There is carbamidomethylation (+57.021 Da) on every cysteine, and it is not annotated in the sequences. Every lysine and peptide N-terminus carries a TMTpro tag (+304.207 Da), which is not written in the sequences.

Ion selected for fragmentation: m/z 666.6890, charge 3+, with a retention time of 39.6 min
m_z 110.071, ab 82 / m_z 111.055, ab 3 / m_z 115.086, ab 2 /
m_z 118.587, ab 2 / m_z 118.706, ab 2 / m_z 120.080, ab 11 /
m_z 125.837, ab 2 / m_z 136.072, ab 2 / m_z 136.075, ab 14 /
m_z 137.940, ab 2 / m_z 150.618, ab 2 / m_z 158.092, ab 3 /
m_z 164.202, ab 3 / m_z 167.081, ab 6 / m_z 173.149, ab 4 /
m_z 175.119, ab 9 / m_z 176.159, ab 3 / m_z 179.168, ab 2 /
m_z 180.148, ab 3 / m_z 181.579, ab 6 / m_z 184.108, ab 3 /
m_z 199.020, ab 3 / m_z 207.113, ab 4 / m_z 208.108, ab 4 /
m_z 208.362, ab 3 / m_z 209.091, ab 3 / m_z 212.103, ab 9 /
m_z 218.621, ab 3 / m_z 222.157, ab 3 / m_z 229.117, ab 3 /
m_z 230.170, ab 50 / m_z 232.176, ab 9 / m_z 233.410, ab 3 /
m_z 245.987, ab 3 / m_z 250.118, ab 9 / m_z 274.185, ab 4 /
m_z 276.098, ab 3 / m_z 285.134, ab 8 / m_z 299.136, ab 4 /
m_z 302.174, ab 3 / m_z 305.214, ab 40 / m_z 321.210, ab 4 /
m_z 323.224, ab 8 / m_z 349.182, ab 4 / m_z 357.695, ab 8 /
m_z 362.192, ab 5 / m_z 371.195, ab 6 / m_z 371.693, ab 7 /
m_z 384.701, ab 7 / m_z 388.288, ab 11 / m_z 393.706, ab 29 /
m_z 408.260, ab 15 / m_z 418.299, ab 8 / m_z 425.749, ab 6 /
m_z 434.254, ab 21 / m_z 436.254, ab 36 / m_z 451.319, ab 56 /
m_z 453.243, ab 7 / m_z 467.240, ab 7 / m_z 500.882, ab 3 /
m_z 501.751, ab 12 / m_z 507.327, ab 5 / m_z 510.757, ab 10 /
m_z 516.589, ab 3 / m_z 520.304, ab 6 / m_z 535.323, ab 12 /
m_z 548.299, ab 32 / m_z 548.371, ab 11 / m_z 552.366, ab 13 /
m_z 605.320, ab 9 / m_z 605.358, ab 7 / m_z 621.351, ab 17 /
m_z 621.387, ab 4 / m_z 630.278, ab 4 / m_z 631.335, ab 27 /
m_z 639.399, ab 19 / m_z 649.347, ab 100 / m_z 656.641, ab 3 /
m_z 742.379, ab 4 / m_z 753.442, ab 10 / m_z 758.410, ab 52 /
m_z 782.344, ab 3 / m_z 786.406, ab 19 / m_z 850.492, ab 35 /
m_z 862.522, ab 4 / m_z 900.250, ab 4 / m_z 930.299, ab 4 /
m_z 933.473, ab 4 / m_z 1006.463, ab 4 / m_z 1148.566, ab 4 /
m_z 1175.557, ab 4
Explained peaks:
y1 451.319
y2 552.366
y3 639.399
y4 753.442
y5 850.492
y5(2+) 425.749
b1 434.254
b2 548.299
b3 649.347
b4 786.406
b4(2+) 393.706
b5 933.473
b5(2+) 467.240
b6(2+) 510.757
b7 1148.566
y3-18 621.387
b3-18 631.335
b4-18(2+) 384.701
b6-18(2+) 501.751
a2 520.304
a3 621.351
a4 758.410
internal PN-28 184.108
internal PN 212.103
internal HF 285.134
internal PNS 299.136
imm. H 110.071
imm. F 120.080
cleaved tag 305.214
Possible sequences:
  ENTHFSQPNSTK 0.99
Mods: only the fixed ones | Calculated mass: 1997.0463 Da | Intensity explained: 63% | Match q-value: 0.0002 | Protein match: Fragile X messenger ribonucleoprotein 1 (Fmr1, P35922) | Residues: 360-371 | Protein's organism: Mus musculus

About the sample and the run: The sample is from Mus musculus. Experimental condition: material: chondrocytes; extract: total protein (unenriched); fraction: 01. Protease: trypsin. These spectra were measured on Orbitrap Fusion Lumos.